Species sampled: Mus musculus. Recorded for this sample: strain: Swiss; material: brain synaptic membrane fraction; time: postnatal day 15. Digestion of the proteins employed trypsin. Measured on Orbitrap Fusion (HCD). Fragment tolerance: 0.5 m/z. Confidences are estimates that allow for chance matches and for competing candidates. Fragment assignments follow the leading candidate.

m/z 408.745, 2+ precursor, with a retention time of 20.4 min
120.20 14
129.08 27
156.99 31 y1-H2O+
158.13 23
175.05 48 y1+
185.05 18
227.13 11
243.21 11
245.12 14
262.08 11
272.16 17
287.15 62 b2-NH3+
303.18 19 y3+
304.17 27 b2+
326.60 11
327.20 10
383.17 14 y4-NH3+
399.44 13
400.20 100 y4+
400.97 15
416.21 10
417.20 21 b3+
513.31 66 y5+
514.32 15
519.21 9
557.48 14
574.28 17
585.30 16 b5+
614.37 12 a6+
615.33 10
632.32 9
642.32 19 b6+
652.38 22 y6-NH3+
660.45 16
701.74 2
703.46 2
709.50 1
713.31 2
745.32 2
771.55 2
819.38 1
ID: FRLPAGR (high, 99%)
Mods: none
Formula: C37H61N13O8
Calculated mass: 815.4766 Da
Intensity explained: 60%
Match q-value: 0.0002
Taxon: Mus musculus
Precursor neutral mass: 815.475 Da